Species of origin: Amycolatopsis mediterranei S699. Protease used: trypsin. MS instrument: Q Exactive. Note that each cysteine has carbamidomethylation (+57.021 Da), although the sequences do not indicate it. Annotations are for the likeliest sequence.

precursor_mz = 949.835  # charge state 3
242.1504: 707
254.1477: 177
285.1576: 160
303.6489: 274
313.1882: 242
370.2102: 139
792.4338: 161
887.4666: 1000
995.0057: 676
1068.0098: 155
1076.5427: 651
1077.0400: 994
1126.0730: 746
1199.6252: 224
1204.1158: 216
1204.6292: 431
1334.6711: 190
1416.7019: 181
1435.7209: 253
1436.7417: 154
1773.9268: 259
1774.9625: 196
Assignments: 887.4666: y14^2+, 1077.0400: b21-H2O^2+, 1126.0730: y19^2+, 242.1504: b3, 995.0057: y17^2+, 1076.5427: y18^2+, 1773.9268: y14, 1435.7209: y11, 313.1882: b4, 1199.6252: b23^2+, 1204.1158: y21^2+, 1334.6711: y10, 792.4338: y6, 285.1576: int QGV
Putative IDs:
  GLAAQGVVYGSAPQLTYEHLDLNFKR, probability 90%
Intensity explained: 79% | Bonds covered: 11 of 25 | From protein: Dipeptide/oligopeptide ABC transporter periplasmic protein (RAM_41245, A0A9R0P5V1) | Protein positions: 325-350 | Species: Amycolatopsis mediterranei | Order not shown by the fragments: G1-A3, G6-V7, G10-A12, P13-L15, Y17-L20, D21-N23, F24-R26